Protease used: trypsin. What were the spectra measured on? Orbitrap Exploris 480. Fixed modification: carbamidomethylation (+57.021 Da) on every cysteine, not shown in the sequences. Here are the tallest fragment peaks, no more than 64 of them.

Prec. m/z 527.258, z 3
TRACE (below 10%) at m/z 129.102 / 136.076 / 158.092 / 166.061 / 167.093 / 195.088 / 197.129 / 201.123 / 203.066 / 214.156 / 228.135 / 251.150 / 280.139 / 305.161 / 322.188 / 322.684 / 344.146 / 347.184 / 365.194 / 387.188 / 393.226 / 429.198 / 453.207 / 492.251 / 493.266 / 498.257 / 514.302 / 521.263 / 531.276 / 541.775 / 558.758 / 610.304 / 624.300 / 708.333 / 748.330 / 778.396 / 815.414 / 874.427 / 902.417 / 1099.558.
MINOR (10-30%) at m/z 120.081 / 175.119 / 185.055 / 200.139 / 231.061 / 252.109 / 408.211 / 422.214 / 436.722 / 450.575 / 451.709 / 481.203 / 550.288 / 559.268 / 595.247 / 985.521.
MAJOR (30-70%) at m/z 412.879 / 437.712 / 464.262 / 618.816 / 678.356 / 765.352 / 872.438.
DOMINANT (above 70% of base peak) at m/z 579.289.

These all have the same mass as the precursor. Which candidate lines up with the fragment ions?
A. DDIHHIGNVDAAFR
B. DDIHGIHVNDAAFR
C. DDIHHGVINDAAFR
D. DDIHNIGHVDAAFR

Result: D, DDIHNIGHVDAAFR. Totals of matched b and y ions: 15 for A, 12 for B, 12 for C and 24 for D.

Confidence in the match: 0.99
Interpreted peaks:
ion	m/z
y5	579.289
y6	678.356
y4	464.262
y11^2	618.816
y11^3	412.879
b7	765.352
y8	872.438
y10^2	550.288
y1	175.119
y8^2	436.722
internal HN	252.109
b8^2	451.709
b2	231.061
b5	595.247
y7^2	408.211
internal NI-28	200.139
y9	985.521
immonium F	120.081
y12^3	450.575
b4	481.203
internal HNIG	422.214
internal IH	251.150
y7	815.414
a2	203.066
internal GH	195.088
b6	708.333
y3	393.226
y10	1099.558
b10^2	558.758
y9^2	493.266
y2-17	305.161
b8	902.417
internal IHN	365.194
internal GH-28	167.093
y10-17^2	541.775
b7-17	748.330
y1-17	158.092
y11-17^2	610.304
y2	322.188
b3	344.146
internal NI	228.135
a4	453.207